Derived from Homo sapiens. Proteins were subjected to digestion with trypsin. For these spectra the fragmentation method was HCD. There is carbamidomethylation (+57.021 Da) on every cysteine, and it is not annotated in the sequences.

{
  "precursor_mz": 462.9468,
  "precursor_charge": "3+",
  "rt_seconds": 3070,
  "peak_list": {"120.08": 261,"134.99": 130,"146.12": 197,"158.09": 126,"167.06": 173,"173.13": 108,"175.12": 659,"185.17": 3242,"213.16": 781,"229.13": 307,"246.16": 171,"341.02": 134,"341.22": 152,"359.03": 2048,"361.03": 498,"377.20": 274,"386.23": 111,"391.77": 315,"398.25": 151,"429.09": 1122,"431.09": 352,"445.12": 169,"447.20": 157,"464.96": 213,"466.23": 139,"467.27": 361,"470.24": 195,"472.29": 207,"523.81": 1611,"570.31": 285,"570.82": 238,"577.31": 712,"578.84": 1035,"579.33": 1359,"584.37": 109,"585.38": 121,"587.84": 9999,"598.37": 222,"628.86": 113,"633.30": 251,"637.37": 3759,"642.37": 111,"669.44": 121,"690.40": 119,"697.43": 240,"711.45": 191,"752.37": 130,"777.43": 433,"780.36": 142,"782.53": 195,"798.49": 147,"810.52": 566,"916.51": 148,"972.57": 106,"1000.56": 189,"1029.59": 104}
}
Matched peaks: y10 2+ = 587.84, y11 2+ = 637.37, a2 = 185.17, y9 2+ = 523.81, y10-NH3 2+ = 579.33, y10-H2O 2+ = 578.84, b2 = 213.16, y5 = 577.31, y1 = 175.12, b7 = 810.52, y7 = 777.43, y8 2+ = 467.27, y2-NH3 = 229.13, y3 = 377.20, b6 = 697.43, a7 = 782.53, y2 = 246.16, y4-NH3 = 447.20, b3 = 341.22, QLR internal = 398.25, y8-NH3 = 916.51, y1-NH3 = 158.09, a6 = 669.44, y6 = 690.40, y11-NH3 2+ = 628.86, y9-NH3 = 1029.59
Peptide call: LVQLRSLISMAR
Match confidence: high, 99%
PTMs: none
Chemical formula: C60H111N19O16S
Calculated mass: 1385.8177 Da
Error: +0.6 ppm
Matched intensity: 76%
Bond coverage: 10 of 11
Source protein: Tigger transposable element-derived protein 5 (TIGD5, Q53EQ6)
Location: 615-626
Species: Homo sapiens
Precursor neutral mass: 1385.819 Da
Stretches of unproven order: I8-S9